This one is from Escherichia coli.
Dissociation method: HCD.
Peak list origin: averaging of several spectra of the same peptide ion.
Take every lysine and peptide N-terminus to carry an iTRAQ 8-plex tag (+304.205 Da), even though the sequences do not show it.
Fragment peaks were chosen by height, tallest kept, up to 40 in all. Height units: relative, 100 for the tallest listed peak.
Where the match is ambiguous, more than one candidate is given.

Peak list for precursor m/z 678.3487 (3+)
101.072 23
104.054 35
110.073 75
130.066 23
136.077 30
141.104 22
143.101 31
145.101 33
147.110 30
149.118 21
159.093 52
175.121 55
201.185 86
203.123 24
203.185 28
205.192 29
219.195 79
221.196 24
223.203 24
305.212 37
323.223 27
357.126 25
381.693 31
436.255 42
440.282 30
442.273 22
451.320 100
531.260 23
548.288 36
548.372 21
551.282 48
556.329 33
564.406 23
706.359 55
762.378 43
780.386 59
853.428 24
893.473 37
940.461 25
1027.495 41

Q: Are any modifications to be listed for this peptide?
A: Yes, it is modified: deamidation on N2.

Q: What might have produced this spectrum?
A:
#1 MN[Deamidated]QTLLSSFGTPFER, 99%

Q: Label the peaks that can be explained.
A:
- 101.072: immonium Q
- 104.054: immonium M
- 175.121: y1
- 305.212: whole tag
- 436.255: b1
- 531.260: y4-NH3
- 548.288: y4
- 551.282: b2
- 706.359: y6
- 762.378: b4-H2O
- 780.386: b4
- 853.428: y7
- 893.473: b5
- 940.461: y8
- 1027.495: y9

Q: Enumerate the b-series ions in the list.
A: b1, b2, b4 and b5.

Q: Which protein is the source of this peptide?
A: 3,4-dihydroxy-2-butanone 4-phosphate synthase (ribB, P0A7J0), residues 1 to 15.